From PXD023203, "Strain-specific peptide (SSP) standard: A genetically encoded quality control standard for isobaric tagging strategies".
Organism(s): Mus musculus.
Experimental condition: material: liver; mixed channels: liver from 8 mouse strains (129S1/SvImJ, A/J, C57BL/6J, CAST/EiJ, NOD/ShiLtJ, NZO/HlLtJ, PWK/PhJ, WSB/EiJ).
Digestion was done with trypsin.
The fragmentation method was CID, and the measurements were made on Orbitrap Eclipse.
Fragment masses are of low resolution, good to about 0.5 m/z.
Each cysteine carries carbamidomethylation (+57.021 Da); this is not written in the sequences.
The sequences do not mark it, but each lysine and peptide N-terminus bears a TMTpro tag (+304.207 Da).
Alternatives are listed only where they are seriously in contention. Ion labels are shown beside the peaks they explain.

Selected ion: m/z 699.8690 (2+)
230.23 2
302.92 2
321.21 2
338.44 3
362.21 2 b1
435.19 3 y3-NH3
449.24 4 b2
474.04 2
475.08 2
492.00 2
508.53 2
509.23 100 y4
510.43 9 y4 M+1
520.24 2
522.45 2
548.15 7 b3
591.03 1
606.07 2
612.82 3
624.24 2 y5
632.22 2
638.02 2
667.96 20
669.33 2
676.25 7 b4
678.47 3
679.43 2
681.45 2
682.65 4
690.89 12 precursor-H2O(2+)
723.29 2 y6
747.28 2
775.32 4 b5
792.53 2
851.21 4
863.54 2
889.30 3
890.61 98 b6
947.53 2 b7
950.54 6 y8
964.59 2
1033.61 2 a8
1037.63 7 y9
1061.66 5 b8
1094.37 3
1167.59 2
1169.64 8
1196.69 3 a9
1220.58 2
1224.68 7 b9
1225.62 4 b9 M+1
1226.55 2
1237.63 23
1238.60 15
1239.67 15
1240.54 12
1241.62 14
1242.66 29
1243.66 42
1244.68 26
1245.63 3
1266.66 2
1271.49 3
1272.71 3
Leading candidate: GSVQVDGNYR
ID confidence: 0.99
Calculated monoisotopic mass: 1397.7224 Da
Precursor mass error: +0.8 ppm
Bonds covered: 9 of 9
Source protein: Cytochrome P450 4A10 (Cyp4a10, O88833)
Location: 205-214
Organism: Mus musculus